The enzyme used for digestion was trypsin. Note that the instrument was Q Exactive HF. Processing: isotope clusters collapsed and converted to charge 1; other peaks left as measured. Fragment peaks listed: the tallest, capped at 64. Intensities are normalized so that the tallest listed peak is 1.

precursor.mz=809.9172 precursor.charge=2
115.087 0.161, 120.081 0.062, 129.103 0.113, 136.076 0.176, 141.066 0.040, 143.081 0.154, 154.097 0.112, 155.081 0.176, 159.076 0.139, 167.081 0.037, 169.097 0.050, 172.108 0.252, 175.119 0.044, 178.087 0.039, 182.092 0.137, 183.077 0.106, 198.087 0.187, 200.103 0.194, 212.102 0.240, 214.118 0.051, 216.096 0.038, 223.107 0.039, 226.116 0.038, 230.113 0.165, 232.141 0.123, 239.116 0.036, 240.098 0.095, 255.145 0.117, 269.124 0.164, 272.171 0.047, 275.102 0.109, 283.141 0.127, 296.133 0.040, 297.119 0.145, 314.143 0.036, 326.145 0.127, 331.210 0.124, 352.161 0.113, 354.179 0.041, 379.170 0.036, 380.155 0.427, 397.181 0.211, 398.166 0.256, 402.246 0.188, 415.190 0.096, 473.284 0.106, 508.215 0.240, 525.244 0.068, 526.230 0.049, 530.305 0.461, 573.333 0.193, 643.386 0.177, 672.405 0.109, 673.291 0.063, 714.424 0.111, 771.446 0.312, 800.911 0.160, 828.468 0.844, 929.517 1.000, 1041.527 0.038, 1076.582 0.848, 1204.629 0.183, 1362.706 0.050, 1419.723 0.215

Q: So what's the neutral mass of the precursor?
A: 1617.820 Da, which is the difference m/z − 1.00728 multiplied by 2.

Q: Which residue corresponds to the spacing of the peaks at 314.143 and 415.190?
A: The peaks are 101.047 apart, matching threonine (T) with residue mass 101.048.

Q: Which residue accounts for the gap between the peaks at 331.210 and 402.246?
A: Measured gap 71.036 versus residue mass 71.037: a match to alanine (A).

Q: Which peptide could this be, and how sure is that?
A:
1) QAGGTQFTGGALGAAVRG (99%)

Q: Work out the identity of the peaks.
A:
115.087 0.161 int AA-CO, 120.081 0.062 imm. F, 129.103 0.113 none, 136.076 0.176 none, 141.066 0.040 int GT-H2O, 143.081 0.154 int AA, 154.097 0.112 none, 155.081 0.176 none, 159.076 0.139 int GT, 167.081 0.037 none, 169.097 0.050 none, 172.108 0.252 a2+, 175.119 0.044 none, 178.087 0.039 none, 182.092 0.137 b2-H2O+, 183.077 0.106 b2-NH3+, 198.087 0.187 int GGT-H2O, 200.103 0.194 b2+, 212.102 0.240 int TQ-H2O, 214.118 0.051 none, 216.096 0.038 int GGT, 223.107 0.039 none, 226.116 0.038 none, 230.113 0.165 int TQ, 232.141 0.123 y2+, 239.116 0.036 b3-H2O+, 240.098 0.095 b3-NH3+, 255.145 0.117 none, 269.124 0.164 none, 272.171 0.047 none, 275.102 0.109 none, 283.141 0.127 none, 296.133 0.040 b4-H2O+, 297.119 0.145 b4-NH3+, 314.143 0.036 b4+, 326.145 0.127 none, 331.210 0.124 y3+, 352.161 0.113 none, 354.179 0.041 none, 379.170 0.036 none, 380.155 0.427 none, 397.181 0.211 b5-H2O+, 398.166 0.256 b5-NH3+, 402.246 0.188 y4+, 415.190 0.096 b5+, 473.284 0.106 y5+, 508.215 0.240 none, 525.244 0.068 b6-H2O+, 526.230 0.049 b6-NH3+, 530.305 0.461 y6+, 573.333 0.193 none, 643.386 0.177 y7+, 672.405 0.109 none, 673.291 0.063 b7-NH3+, 714.424 0.111 y8+, 771.446 0.312 y9+, 800.911 0.160 precursor-H2O++, 828.468 0.844 y10+, 929.517 1.000 y11+, 1041.527 0.038 none, 1076.582 0.848 y12+, 1204.629 0.183 y13+, 1362.706 0.050 y15+, 1419.723 0.215 y16+

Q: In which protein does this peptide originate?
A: Eukaryotic translation initiation factor 3 subunit C (NIP1, A0A366PA69), residues 855 to 872.

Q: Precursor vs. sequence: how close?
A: Theory gives m/z 809.9184; the error is then -1.5 ppm.

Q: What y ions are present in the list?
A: y2, y3, y4, y5, y6, y7, y8, y9, y10, y11, y12, y13, y15 and y16.

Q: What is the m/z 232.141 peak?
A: m/z 232.141 is y2+: the last 2 residues (RG), charge 1+.